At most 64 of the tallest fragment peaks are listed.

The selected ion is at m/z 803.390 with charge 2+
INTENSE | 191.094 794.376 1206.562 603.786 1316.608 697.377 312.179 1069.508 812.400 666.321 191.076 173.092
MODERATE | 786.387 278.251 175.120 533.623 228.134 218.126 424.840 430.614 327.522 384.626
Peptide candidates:
  TAVQHEQN(deam)GTGHAVR - confident, 98%
Mods: deamidation on N8
Chemical formula: C65H104N24O24
Theoretical neutral mass: 1604.7655 Da
Intensity explained: 65%
Bonds covered: 7 of 14
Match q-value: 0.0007
Measured neutral mass: 1604.765 Da
Order not fixed by the main ion series: T1-A2, V3-Q4, G9-V14
Interpreted peaks:
b7: 794.376
y11: 1206.562
y11 2+: 603.786
y12-H2O: 1316.608
y7: 697.377
y10: 1069.508
y8: 812.400
b6: 666.321
b2: 173.092
y1: 175.120
internal VQ: 228.134

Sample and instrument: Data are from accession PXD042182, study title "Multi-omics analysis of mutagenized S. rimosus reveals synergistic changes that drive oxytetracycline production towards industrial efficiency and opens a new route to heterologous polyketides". Source organism: Streptomyces rimosus subsp. rimosus. Recorded for this sample: material: cells. The protease used was trypsin. Analysis was carried out on Q Exactive HF. The software merged each recognised isotope cluster into one peak at charge 1.